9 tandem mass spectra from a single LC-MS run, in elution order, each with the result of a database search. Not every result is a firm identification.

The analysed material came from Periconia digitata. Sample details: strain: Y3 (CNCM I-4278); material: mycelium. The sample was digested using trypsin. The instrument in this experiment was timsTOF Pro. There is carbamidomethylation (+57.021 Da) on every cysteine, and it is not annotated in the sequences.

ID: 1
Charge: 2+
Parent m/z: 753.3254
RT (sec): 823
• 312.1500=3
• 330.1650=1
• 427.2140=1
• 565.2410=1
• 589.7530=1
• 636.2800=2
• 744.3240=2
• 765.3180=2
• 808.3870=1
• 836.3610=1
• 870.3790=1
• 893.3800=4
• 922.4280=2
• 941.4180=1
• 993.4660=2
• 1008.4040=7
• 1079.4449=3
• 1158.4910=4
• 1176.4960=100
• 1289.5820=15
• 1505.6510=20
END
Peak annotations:
565.2410: y5
636.2800: y6
765.3180: y7
836.3610: y8
893.3800: y9
1008.4040: y10
1079.4449: y11
1176.4960: y12
1289.5820: y13
330.1650: b3
427.2140: b4
870.3790: b9
941.4180: b10
1158.4910: y12-H2O
312.1500: b3-H2O
744.3240: parent-H2O^2
1505.6510: parent
Rank 1: DTLPADGAEASSDEK, very strong
Modified residues: none
Formula: C60H96N16O29
Calculated monoisotopic mass: 1504.6529 Da
Error: -11.1 ppm
Neutral mass: 1504.636 Da
Residues whose order the peaks leave open: D1-T2, S11-K15

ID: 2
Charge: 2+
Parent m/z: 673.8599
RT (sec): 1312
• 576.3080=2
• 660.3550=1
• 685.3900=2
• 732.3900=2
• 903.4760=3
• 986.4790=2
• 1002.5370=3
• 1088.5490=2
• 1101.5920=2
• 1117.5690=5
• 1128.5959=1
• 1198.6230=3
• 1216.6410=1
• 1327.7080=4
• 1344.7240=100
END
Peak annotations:
576.3080: y6
732.3900: y8
1101.5920: b12
1128.5959: y12-H2O
1216.6410: y13-NH3
Rank 1: LSTEALGVGTATAR, weak
Neutral mass: 1345.705 Da

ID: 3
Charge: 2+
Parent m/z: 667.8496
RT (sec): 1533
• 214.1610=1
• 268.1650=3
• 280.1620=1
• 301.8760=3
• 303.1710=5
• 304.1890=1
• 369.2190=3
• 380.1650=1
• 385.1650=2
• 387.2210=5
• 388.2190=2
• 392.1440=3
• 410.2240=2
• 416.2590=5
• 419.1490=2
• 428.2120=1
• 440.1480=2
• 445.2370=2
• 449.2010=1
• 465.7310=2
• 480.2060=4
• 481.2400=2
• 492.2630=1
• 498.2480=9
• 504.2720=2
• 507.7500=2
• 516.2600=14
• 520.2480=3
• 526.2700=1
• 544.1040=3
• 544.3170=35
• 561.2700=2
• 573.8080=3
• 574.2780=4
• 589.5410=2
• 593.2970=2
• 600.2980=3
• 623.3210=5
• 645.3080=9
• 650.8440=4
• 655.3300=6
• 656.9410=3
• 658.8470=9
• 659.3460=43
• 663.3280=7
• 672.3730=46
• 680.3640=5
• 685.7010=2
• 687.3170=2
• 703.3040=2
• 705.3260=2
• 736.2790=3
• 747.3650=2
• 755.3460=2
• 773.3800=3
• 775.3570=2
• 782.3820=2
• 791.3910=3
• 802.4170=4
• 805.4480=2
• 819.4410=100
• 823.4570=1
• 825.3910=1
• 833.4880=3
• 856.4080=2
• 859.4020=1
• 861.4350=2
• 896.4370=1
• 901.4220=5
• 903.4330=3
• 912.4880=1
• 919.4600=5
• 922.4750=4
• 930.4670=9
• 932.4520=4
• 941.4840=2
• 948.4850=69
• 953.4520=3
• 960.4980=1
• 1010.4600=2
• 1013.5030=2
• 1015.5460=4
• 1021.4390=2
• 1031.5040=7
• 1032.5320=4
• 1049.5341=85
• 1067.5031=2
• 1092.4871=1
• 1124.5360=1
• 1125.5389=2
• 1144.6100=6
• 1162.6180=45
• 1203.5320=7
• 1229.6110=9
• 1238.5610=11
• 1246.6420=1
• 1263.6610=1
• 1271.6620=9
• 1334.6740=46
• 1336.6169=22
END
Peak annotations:
303.1710: y2
416.2590: y3
544.3170: y4
672.3730: y5
819.4410: y6
410.2240: y6^2
948.4850: y7
1049.5341: y8
1162.6180: y9
1263.6610: y10
387.2210: b4
516.2600: b5
663.3280: b6
791.3910: b7
919.4600: b8
1032.5320: b9
802.4170: y6-NH3
930.4670: y7-H2O
1144.6100: y9-H2O
1246.6420: y10-NH3
623.3210: y10-H2O^2
268.1650: b3-H2O
498.2480: b5-H2O
773.3800: b7-H2O
901.4220: b8-H2O
658.8470: parent-H2O^2
659.3460: parent-NH3^2
Rank 1: ATLTEFQQLQR, very strong
Modified residues: none
Formula: C58H95N17O19
Calculated monoisotopic mass: 1333.6990 Da
Error: -10.8 ppm
Neutral mass: 1333.685 Da
Residues whose order the peaks leave open: Q10-R11

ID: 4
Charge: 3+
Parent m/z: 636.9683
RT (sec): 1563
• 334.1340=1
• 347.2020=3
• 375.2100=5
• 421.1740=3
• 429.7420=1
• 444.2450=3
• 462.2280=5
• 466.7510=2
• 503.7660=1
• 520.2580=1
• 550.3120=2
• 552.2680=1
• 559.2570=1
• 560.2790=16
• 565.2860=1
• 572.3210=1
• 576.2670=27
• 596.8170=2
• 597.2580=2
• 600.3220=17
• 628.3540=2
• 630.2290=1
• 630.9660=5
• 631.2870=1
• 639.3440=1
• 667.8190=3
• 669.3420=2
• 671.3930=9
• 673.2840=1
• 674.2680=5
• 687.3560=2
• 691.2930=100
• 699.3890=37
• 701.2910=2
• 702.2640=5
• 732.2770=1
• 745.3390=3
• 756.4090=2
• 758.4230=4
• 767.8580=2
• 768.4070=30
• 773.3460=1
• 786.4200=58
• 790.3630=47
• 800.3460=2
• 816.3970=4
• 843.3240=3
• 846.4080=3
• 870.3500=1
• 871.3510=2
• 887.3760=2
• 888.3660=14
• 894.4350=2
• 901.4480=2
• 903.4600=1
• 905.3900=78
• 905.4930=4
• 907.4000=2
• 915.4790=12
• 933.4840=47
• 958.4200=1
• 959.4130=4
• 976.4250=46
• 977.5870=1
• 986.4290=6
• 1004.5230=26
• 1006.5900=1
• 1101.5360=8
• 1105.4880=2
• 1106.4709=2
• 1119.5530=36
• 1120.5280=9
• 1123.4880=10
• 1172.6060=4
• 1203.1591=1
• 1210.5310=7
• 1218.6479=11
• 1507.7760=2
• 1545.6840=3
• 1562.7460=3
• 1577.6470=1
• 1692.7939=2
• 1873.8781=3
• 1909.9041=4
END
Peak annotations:
347.2020: y3
462.2280: y4
576.2670: y5
691.2930: y6
790.3630: y7
905.3900: y8
976.4250: y9
1123.4880: y10
1210.5310: y11
767.8580: y14^2
375.2100: b3
600.3220: b5
699.3890: b6
786.4200: b7
933.4840: b8
1004.5230: b9
1119.5530: b10
560.2790: b10^2
673.2840: y6-H2O
674.2680: y6-NH3
773.3460: y7-NH3
887.3760: y8-H2O
888.3660: y8-NH3
958.4200: y9-H2O
1105.4880: y10-H2O
1106.4709: y10-NH3
597.2580: y11-NH3^2
768.4070: b7-H2O
915.4790: b8-H2O
1101.5360: b10-H2O
1545.6840: b14-NH3
671.3930: a6
758.4230: a7
905.4930: a8
630.9660: parent-H2O^3
Rank 1: AFRPQVSFADVDNDTAR, very strong
Modified residues: none
Formula: C82H125N25O28
Calculated monoisotopic mass: 1907.9126 Da
Error: -15.4 ppm
Neutral mass: 1907.883 Da
Residues whose order the peaks leave open: A1-R3, P4-Q5, T15-R17

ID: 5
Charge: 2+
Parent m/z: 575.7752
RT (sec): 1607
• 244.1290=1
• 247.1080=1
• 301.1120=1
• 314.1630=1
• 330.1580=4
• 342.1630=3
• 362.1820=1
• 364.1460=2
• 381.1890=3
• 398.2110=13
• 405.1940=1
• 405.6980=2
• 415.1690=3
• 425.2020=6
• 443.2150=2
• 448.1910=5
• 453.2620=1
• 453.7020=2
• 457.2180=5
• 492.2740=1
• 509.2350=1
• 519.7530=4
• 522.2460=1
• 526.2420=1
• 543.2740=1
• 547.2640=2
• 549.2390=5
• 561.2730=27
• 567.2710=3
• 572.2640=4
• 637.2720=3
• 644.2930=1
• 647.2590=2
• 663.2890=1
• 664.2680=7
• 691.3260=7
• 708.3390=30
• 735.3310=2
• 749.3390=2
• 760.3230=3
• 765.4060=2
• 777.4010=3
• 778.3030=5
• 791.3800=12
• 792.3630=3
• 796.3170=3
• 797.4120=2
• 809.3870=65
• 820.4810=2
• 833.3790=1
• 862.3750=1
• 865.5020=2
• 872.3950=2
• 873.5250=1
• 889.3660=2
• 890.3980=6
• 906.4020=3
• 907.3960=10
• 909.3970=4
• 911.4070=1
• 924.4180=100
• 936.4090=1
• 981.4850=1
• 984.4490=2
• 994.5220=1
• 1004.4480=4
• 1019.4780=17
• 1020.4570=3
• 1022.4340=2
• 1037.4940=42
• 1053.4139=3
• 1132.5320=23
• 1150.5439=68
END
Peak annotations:
398.2110: y3
561.2730: y4
708.3390: y5
809.3870: y6
405.1940: y6^2
924.4180: y7
1037.4940: y8
342.1630: b3
443.2150: b4
890.3980: b7
1004.4480: b8
244.1290: y2-NH3
381.1890: y3-NH3
791.3800: y6-H2O
792.3630: y6-NH3
906.4020: y7-H2O
907.3960: y7-NH3
453.7020: y7-H2O^2
1019.4780: y8-H2O
425.2020: b4-H2O
572.2640: b5-H2O
735.3310: b6-H2O
872.3950: b7-H2O
1150.5439: parent
364.1460: DTF internal
415.1690: YHN internal
448.1910: FYH internal
549.2390: TFYH internal
Rank 1: [+42.0106]-ALDTFYHNK, very strong
Modified residues: acetylation on the N-terminus
Formula: C53H75N13O16
Calculated monoisotopic mass: 1149.5455 Da
Error: -8.4 ppm
Neutral mass: 1149.536 Da
Residues whose order the peaks leave open: none

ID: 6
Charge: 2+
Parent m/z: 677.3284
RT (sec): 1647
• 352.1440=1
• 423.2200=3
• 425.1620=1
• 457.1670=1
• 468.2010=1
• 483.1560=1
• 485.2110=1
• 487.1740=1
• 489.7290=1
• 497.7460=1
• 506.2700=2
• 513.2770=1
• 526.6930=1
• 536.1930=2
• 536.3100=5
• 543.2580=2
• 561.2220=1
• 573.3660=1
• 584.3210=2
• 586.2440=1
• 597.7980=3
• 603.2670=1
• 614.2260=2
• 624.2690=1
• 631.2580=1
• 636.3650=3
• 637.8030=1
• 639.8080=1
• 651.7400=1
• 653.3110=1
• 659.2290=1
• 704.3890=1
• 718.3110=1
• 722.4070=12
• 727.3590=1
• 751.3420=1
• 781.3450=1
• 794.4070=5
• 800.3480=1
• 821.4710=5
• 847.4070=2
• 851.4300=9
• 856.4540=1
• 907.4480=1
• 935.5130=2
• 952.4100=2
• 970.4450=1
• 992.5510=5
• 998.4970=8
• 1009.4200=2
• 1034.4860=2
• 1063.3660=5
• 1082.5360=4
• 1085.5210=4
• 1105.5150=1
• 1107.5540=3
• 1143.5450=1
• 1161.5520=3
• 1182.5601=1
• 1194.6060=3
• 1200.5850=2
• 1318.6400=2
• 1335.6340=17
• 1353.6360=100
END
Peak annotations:
794.4070: y8
851.4300: y9
998.4970: y10
1085.5210: y11
718.3110: b9
952.4100: b11
1009.4200: b12
1182.5601: y13-NH3
639.8080: y14-H2O^2
485.2110: b6-H2O
1353.6360: parent
Rank 1: GPGGSFGGTFSGLGR, strong
Modified residues: none
Formula: C59H88N18O19
Calculated monoisotopic mass: 1352.6473 Da
Error: -3.7 ppm
Neutral mass: 1352.642 Da
Residues whose order the peaks leave open: G1-G4, G8-T9, F10-S11, L13-R15

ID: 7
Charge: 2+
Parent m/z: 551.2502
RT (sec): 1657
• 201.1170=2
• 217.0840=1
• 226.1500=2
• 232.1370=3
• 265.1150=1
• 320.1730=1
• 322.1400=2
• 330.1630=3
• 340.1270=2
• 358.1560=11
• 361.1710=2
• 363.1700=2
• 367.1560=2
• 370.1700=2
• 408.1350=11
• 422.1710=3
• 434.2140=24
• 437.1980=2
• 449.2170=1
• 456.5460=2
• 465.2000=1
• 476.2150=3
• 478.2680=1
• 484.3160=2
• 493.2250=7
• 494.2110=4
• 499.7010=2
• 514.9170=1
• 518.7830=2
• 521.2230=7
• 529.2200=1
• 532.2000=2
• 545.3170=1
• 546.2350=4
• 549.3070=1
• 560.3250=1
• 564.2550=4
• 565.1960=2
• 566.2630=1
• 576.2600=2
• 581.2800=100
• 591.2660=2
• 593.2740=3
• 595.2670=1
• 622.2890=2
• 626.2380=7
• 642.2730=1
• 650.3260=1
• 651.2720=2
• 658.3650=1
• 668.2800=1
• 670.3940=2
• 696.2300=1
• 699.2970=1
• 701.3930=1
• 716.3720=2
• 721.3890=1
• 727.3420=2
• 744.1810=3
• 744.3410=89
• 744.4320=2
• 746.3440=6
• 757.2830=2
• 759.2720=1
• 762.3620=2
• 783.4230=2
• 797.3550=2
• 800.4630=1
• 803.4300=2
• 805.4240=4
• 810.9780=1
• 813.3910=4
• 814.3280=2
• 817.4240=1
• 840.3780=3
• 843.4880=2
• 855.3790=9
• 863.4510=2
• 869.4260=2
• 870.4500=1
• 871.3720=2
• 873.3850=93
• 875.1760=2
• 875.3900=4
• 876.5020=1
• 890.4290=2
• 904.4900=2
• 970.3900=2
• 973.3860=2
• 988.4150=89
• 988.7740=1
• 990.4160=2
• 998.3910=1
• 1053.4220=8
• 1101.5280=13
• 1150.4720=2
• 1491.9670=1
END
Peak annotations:
232.1370: y2
363.1700: y3
434.2140: y4
581.2800: y5
744.3410: y6
873.3850: y7
437.1980: y7^2
988.4150: y8
358.1560: b3
521.2230: b4
668.2800: b5
564.2550: y5-NH3
855.3790: y7-H2O
970.3900: y8-H2O
330.1630: a3
493.2250: a4
408.1350: DEY internal
Rank 1: LDEYFAMGR, very strong
Modified residues: none
Formula: C49H72N12O15S
Calculated monoisotopic mass: 1100.4961 Da
Error: -9.3 ppm
Neutral mass: 1100.486 Da
Residues whose order the peaks leave open: G8-R9

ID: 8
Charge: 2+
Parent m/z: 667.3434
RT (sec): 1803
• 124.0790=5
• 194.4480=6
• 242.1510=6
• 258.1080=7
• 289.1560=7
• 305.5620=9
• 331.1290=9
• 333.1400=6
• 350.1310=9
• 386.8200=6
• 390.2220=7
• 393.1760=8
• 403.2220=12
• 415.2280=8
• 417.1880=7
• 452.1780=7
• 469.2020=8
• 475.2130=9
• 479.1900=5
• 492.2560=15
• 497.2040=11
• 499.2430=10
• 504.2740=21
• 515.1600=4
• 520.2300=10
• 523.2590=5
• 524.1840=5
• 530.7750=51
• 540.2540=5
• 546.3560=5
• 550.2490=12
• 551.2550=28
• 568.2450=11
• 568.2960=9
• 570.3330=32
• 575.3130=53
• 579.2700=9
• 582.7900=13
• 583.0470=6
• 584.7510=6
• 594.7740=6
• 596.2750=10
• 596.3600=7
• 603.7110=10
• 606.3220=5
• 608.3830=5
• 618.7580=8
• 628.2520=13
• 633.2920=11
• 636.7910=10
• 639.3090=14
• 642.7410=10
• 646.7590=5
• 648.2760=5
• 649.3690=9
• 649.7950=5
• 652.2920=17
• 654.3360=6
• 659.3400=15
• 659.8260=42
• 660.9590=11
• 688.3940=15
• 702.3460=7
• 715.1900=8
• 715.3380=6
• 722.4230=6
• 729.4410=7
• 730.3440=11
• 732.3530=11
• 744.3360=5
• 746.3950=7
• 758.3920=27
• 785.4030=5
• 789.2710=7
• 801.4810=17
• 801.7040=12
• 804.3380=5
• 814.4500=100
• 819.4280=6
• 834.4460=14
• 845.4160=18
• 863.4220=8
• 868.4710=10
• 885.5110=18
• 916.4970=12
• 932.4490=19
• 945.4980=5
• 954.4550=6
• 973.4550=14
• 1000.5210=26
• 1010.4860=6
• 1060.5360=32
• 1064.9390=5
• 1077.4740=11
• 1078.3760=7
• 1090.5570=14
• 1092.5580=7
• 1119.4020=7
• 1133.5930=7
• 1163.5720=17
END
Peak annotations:
570.3330: y5
814.4500: y7
885.5110: y8
1000.5210: y9
1163.5720: y10
520.2300: b5
868.4710: y8-NH3
492.2560: y9-NH3^2
Rank 1: AVYDAFPPGLQR, strong
Modified residues: none
Formula: C62H92N16O17
Calculated monoisotopic mass: 1332.6826 Da
Error: -7.8 ppm
Neutral mass: 1332.672 Da
Residues whose order the peaks leave open: A1-V2, F6-P7, P8-R12
Likely interfering peptide: SNESDLLATIDR, charge 2, m/z 667.32; its peaks: y4 504.2740, y5 575.3130, y6 688.3940, y7 801.4810

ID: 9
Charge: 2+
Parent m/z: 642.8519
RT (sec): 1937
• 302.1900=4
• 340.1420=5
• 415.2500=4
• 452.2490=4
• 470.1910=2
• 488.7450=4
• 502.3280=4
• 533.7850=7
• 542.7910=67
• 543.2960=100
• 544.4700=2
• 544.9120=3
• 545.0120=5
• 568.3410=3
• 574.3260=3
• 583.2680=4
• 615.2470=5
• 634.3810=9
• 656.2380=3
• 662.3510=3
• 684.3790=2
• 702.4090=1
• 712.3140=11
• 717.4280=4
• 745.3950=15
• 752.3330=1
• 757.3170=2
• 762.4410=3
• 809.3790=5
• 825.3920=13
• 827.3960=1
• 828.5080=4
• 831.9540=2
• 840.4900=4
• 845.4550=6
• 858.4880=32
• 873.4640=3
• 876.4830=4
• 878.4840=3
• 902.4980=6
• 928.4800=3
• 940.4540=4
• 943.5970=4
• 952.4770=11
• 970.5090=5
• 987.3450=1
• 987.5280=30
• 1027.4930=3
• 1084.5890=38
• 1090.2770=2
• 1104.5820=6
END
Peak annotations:
502.3280: y4
745.3950: y6
858.4880: y7
987.5280: y8
1084.5890: y9
542.7910: y9^2
840.4900: y7-H2O
970.5090: y8-NH3
533.7850: y9-H2O^2
583.2680: PELQD internal
712.3140: PELQDE internal
Rank 1: SIPELQDELLK, very strong
Modified residues: none
Formula: C57H97N13O20
Calculated monoisotopic mass: 1283.6973 Da
Error: -6.2 ppm
Neutral mass: 1283.689 Da
Residues whose order the peaks leave open: S1-I2, Q6-D7, E8-K11